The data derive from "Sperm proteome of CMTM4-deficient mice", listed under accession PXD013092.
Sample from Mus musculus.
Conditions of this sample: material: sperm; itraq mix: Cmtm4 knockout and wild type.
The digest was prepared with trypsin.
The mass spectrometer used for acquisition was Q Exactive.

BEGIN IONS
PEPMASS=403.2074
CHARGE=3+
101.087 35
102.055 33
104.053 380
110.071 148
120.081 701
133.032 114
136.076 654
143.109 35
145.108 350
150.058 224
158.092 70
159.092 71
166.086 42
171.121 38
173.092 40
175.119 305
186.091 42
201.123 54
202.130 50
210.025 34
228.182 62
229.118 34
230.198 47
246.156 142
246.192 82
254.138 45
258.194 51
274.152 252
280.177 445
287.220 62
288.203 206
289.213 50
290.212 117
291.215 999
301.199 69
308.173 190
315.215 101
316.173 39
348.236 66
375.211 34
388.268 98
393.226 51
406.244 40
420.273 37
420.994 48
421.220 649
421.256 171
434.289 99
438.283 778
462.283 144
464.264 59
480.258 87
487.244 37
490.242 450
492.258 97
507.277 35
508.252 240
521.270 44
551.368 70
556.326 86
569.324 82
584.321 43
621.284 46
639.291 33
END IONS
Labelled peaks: E immonium at 102.055 | M immonium at 104.053 | F immonium at 120.081 | tag ion at 145.108 | a1 at 246.156 | b1 at 274.152 | y1 at 291.215 | a2 at 393.226 | y2-H2O at 420.273 | b2 at 421.220 | y2-NH3 at 421.256 | y2 at 438.283 | a3 at 480.258 | b3-H2O at 490.242 | b3 at 508.252 | y3 at 569.324 | b4-H2O at 621.284 | b4 at 639.291
First choice: (+144.10)-EFSMMFK(+144.10)
Estimated confidence: 99%
Mass error: -1.4 ppm; Matched intensity: 55%; Species: Mus musculus